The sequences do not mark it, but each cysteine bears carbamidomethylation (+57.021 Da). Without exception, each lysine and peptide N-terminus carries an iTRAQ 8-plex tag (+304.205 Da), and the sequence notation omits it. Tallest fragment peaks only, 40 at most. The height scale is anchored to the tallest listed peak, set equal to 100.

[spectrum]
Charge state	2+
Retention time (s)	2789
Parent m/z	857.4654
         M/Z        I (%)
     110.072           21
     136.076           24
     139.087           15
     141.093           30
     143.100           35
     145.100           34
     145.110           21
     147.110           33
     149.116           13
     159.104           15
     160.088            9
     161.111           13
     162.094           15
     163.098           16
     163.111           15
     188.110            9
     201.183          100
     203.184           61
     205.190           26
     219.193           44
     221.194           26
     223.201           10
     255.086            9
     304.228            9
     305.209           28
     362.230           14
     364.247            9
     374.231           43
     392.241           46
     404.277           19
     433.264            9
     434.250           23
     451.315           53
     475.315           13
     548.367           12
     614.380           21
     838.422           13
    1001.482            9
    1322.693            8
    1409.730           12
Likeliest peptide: SPFSDYVYK
Posterior probability: 0.99
Chemical formula: C67[13C]14H120N16[15N]2O22
Calculated monoisotopic mass: 1712.9235 Da
Bond coverage: 5 of 8
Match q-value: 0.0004
Protein: Dihydropyrimidinase-related protein 3 (DPYSL3, Q14195)
Position in protein: 472-480
Protein's organism: Homo sapiens
Termini: one end was not made by the enzyme
Fragment ions: {"Imm-Y": 136.076, "tag ion": 305.209, "a1": 364.247, "b1": 392.241, "y1": 451.315, "y2": 614.380, "b5": 838.422, "b6": 1001.482, "y8": 1322.693}

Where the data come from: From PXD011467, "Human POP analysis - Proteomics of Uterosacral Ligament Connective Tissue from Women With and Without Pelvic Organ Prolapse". Source organism: Homo sapiens. The peptides result from digestion with trypsin. Measured on Q Exactive.